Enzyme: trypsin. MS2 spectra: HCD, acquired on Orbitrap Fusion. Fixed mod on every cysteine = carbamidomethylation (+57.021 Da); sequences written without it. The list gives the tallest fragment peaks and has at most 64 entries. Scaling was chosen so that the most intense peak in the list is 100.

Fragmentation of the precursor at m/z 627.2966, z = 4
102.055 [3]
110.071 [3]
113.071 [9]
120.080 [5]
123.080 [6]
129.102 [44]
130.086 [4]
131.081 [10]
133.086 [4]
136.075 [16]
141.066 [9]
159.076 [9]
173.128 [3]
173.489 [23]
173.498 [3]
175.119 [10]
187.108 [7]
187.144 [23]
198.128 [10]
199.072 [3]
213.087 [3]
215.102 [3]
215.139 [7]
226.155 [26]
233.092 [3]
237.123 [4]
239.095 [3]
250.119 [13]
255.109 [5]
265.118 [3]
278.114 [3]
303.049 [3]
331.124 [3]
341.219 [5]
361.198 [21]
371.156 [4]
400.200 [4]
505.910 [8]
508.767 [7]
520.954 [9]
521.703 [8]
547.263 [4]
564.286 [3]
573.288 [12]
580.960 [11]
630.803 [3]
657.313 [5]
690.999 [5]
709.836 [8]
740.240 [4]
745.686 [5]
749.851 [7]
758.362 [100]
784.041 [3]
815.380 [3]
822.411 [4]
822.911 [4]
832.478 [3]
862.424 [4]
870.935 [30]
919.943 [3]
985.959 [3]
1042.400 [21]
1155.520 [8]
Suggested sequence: GTNYTNDPKPGTDEALERGEWR - secure
PTMs: none
Formula: C106H160N32O39
Calculated mass: 2505.1520 Da
Backbone bonds with an ion: 13 of 21
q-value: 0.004
Measured neutral mass: 2505.157 Da
Specificity: one end was not made by the enzyme
Residues the ladder does not order: G1-T2, N3-Y4, N6-D7, G11-T12, A15-R18, G19-E20
Fragment annotation:
* 102.055 = immonium E
* 131.081 = a2
* 136.075 = immonium Y
* 141.066 = b2-H2O
* 159.076 = b2
* 175.119 = y1
* 213.087 = internal DP
* 226.155 = internal PK
* 237.123 = internal YT-CO
* 250.119 = internal NY-CO
* 255.109 = b3-H2O
* 265.118 = internal YT
* 278.114 = internal NY
* 331.124 = internal TND
* 361.198 = y2
* 371.156 = internal PGTD
* 505.910 = y13+++
* 508.767 = y8++
* 547.263 = y4
* 564.286 = y9-H2O++
* 573.288 = y9++
* 580.960 = y15+++
* 630.803 = y10++
* 657.313 = y17+++
* 690.999 = y18+++
* 709.836 = y12++
* 749.851 = y13-NH3++
* 758.362 = y13++
* 815.380 = y6-NH3
* 822.411 = y14++
* 822.911 = y14++ iso1
* 862.424 = y15-NH3++
* 870.935 = y15++
* 919.943 = y16-NH3++